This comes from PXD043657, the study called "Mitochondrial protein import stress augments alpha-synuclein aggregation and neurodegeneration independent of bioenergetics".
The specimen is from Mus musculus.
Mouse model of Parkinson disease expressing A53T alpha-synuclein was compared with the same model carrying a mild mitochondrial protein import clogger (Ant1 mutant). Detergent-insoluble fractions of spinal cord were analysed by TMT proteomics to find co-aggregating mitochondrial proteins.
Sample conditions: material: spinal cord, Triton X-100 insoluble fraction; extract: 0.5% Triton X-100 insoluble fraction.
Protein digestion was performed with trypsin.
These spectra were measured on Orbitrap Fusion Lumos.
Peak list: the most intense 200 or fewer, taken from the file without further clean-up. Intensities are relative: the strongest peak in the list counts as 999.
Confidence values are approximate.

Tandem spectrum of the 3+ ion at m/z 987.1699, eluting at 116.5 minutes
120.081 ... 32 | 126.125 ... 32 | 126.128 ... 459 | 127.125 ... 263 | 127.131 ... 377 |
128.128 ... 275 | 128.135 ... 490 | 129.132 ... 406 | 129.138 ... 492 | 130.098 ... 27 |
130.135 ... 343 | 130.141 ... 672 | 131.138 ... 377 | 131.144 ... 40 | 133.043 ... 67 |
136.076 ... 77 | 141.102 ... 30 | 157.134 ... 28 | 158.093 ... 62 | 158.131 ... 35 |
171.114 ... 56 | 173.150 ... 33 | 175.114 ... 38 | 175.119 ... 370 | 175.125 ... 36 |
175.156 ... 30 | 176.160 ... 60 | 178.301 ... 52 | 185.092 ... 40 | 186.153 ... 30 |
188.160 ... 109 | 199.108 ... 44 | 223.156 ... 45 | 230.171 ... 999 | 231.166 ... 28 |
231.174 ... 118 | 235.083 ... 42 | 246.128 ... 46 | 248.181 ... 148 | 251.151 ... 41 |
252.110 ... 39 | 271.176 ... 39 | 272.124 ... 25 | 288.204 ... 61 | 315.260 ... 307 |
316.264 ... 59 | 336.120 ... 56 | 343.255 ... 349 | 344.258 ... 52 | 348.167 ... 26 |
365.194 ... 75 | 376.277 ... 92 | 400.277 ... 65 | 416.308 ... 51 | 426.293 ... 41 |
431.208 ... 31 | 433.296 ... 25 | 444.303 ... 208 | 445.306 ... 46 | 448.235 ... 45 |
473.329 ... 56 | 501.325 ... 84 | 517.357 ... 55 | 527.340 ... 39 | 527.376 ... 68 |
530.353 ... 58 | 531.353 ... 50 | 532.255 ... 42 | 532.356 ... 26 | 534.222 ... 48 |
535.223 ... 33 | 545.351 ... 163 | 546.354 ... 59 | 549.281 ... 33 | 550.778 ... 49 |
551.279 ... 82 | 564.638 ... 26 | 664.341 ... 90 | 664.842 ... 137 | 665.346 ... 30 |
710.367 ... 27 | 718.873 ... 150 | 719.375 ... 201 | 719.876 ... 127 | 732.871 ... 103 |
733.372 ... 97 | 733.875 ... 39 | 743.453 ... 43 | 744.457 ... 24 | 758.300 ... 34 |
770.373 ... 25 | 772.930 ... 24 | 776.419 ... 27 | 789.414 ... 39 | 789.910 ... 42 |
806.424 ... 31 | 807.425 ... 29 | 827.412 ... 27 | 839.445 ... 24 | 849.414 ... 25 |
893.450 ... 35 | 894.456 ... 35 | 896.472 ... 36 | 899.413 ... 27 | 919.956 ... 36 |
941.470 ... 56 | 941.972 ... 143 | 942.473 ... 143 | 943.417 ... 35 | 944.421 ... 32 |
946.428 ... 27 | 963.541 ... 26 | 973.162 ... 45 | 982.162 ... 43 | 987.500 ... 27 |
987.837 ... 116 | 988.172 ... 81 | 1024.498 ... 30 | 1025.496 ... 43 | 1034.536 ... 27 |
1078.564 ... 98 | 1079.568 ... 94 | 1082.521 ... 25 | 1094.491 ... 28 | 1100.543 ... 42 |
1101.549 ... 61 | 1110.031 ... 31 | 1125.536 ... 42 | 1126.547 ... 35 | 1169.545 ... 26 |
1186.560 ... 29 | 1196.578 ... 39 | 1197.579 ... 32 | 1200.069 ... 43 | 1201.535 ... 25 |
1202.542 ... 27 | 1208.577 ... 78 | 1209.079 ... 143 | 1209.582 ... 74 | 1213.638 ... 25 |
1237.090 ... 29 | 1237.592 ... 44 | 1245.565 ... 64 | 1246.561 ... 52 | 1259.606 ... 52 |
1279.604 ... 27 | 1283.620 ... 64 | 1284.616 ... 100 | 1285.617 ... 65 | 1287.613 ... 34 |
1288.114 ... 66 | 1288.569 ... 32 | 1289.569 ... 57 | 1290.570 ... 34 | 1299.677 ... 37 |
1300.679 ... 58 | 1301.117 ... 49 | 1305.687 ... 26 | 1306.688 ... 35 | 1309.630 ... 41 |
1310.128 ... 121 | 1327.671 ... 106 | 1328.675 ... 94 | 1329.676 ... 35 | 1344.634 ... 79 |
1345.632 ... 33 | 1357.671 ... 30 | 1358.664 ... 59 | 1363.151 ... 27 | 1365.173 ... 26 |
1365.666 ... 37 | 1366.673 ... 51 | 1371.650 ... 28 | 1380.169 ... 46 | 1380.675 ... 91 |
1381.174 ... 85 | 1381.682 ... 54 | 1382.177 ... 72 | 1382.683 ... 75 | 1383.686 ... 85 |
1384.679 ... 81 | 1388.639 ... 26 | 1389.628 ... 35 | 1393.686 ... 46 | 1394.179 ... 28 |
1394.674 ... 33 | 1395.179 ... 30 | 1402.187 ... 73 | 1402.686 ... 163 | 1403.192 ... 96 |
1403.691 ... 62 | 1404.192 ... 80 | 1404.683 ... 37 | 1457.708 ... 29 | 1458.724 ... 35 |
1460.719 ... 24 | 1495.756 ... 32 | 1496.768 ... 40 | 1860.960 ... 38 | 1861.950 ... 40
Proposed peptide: [TMT6plex]-LTTPTYGDLNHLVSATMSGVTTC[Carbamidomethyl]LR and a sodium ion in place of a proton (+21.982 Da), position not fixed by the fragments
Probability: 90%
Neutral mass: 2958.488 Da
Peak assignments: 126.13 -> tag reporter | 126.13 -> tag reporter | 127.13 -> tag reporter | 127.13 -> tag reporter | 128.13 -> tag reporter | 128.14 -> tag reporter | 129.13 -> tag reporter | 129.14 -> tag reporter | 130.14 -> tag reporter | 130.14 -> tag reporter | 131.14 -> tag reporter | 131.14 -> tag reporter | 133.04 -> immonium C(cam) | 136.08 -> immonium Y | 158.09 -> y1-NH3 | 175.12 -> y1 | 230.17 -> whole tag | 231.17 -> whole tag iso1 | 271.18 -> y2-NH3 | 288.20 -> y2 | 315.26 -> a1 | 316.26 -> a1 iso1 | 343.26 -> b1 | 344.26 -> b1 iso1 | 365.19 -> internal-LNH | 416.31 -> a2 | 426.29 -> b2-H2O | 431.21 -> y3-NH3 | 444.30 -> b2 | 445.31 -> b2 iso1 | 448.24 -> y3 | 517.36 -> a3 | 527.34 -> b3-H2O | 532.26 -> y4-NH3 | 545.35 -> b3 | 546.35 -> b3 iso1 | 549.28 -> y4 | 732.87 -> b11^2 | 733.37 -> b11^2 iso1 | 733.88 -> b11^2 iso2 | 743.45 -> b5 | 744.46 -> b5 iso1 | 789.41 -> b12^2 | 789.91 -> b12^2 iso1 | 806.42 -> y7 | 807.43 -> y7 iso1 | 893.45 -> y8 | 894.46 -> y8 iso1 | 963.54 -> b7 | 1024.50 -> y9 | 1100.54 -> b8 | 1125.54 -> y10 | 1126.55 -> y10 iso1 | 1196.58 -> y11 | 1197.58 -> y11 iso1 | 1213.64 -> b9 | 1283.62 -> y12 | 1284.62 -> y12 iso1 | 1285.62 -> y12 iso2 | 1299.68 -> a10 | 1300.68 -> a10 iso1 | 1327.67 -> b10 | 1328.68 -> b10 iso1 | 1329.68 -> b10 iso2 | 1495.76 -> y14 | 1496.77 -> y14 iso1